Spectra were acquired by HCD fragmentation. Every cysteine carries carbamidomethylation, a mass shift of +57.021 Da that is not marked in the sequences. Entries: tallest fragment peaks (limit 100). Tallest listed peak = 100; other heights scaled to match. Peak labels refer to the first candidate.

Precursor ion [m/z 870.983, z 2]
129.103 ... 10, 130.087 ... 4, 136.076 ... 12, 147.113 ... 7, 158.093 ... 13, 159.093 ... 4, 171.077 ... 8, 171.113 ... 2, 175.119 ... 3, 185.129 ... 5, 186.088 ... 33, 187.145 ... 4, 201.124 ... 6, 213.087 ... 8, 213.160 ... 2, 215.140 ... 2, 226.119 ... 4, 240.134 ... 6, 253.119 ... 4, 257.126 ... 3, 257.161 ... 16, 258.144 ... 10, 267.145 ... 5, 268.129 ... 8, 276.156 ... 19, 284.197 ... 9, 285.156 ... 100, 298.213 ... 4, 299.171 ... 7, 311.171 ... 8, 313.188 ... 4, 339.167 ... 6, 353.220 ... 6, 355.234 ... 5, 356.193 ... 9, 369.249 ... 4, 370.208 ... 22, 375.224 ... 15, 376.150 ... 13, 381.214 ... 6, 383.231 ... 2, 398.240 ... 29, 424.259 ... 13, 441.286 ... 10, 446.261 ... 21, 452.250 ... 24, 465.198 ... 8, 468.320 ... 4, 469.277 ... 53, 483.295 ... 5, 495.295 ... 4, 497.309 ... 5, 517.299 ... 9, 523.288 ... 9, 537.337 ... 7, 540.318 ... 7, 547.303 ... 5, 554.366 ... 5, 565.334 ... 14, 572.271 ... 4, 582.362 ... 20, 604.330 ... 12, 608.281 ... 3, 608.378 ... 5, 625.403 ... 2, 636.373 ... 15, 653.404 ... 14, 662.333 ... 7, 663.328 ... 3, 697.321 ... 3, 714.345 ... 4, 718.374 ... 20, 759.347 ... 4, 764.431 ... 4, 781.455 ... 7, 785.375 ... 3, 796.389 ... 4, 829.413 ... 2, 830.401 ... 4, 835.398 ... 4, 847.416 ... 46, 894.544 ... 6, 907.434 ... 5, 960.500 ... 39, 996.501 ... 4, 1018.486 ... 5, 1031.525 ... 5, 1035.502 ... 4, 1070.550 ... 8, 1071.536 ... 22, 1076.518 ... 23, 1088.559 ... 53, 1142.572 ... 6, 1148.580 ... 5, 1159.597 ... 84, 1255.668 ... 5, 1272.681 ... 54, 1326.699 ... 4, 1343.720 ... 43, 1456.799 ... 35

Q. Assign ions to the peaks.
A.
- y1 +K, 147.113
- y2 +Q[+0.9840], 276.156
- y3 +V, 375.224
- y4 +A, 446.261
- y5 +A, 517.299
- y6 +S, 604.330
- y7 +N, 718.374
- y8 +E, 847.416
- y9 +I, 960.500
- y10 +Q, 1088.559
- y11 +A, 1159.597
- y12 +L, 1272.681
- y13 +A, 1343.720
- y14 +L, 1456.799
- b2 +NA, 186.088
- b3 +V, 285.156
- b4 +L, 398.240
- b5 +A, 469.277
- b6 +L, 582.362
- b7 +A, 653.404
- b8 +Q, 781.455
- b9 +I, 894.544
- y1-H2O, 129.103
- y1-NH3, 130.087
- y2-H2O, 258.144
- y8-H2O, 829.413
- y10-H2O, 1070.550
- y10-NH3, 1071.536
- y11-NH3, 1142.572
- y13-NH3, 1326.699
- b3-H2O, 267.145
- b3-NH3, 268.129
- b4-NH3, 381.214
- b5-NH3, 452.250
- b6-NH3, 565.334
- b7-NH3, 636.373
- b8-NH3, 764.431
- a2, 158.093
- a3, 257.161
- a5, 441.286
- a6, 554.366
- a7, 625.403
- int AV, 171.113
- int LA, 185.129
- int VL, 213.160
- int AVL, 284.197
- int LAL, 298.213
- int LAQ, 313.188
- int AVLA, 355.234
- int LALA, 369.249

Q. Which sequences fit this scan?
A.
1. NAVLALAQIENSAAVQ[+0.9840]K [very strong, 99%]

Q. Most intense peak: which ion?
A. The signal at m/z 285.156 corresponds to b3, namely the first 3 residues (NAV), charge 1+.